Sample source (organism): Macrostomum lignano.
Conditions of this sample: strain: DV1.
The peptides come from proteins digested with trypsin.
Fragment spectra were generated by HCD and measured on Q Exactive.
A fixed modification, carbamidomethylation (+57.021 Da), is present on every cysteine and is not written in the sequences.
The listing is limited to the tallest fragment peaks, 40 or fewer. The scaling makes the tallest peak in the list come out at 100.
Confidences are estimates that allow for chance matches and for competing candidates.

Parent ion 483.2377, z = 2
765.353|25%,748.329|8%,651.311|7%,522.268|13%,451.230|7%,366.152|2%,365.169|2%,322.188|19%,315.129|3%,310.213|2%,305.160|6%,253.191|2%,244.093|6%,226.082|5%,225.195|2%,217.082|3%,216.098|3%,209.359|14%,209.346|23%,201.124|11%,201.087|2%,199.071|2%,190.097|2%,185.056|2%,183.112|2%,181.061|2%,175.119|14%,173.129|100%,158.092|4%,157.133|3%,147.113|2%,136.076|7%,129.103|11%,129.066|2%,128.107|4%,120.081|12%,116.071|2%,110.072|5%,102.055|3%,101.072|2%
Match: SLNEAEFR, high
Calculated mass: 964.4614 Da
Error: -0.6 ppm
Bond coverage: 6 of 7
Precursor neutral mass: 964.461 Da
Order not shown by the fragments: S1-L2
Fragment annotation: {"immonium E": 102.055, "immonium F": 120.081, "y1-NH3": 158.092, "a2": 173.129, "y1": 175.119, "b2-H2O": 183.112, "internal-EA": 201.087, "b2": 201.124, "internal-NE-CO": 216.098, "internal-NE-H2O": 226.082, "internal-NE": 244.093, "y2-NH3": 305.160, "internal-NEA": 315.129, "y2": 322.188, "y3": 451.230, "y4": 522.268, "y5": 651.311, "y6-NH3": 748.329, "y6": 765.353}